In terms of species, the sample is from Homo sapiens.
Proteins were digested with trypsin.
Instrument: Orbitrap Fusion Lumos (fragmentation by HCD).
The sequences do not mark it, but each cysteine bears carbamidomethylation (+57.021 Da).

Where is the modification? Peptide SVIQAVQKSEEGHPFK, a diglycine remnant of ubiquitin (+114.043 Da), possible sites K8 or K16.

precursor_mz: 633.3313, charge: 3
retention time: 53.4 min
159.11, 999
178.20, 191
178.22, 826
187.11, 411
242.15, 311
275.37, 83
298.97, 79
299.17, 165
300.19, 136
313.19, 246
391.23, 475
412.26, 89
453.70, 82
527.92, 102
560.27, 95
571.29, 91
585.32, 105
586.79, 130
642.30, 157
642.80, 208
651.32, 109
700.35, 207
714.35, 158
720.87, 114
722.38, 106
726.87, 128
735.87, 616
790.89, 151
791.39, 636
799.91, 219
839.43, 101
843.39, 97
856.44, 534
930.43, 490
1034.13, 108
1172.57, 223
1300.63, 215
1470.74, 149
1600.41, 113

Result: site K8, SVIQAVQK[GG]SEEGHPFK. The ion evidence from y_3 at 391.23, y_6 at 714.35 and y_8 at 930.43 matches a modified K8 and not a modification on K16.

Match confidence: 0.99
Fragment ions:
159.11: a_2
187.11: b_2
242.15: internal IQ
299.17: internal QAV
300.19: b_3
313.19: internal IQA
391.23: y_3
412.26: internal VIQA
585.32: y_5
586.79: y_9^2
642.30: y_10-NH3^2
642.80: y_10-NH3^2 isotope
700.35: y_11^2
714.35: y_6
726.87: y_12-H2O^2
735.87: y_12^2
790.89: y_13-H2O^2
791.39: y_13-NH3^2
799.91: y_13^2
843.39: y_7
856.44: y_14^2
930.43: y_8
1172.57: y_9
1300.63: y_10
1470.74: y_12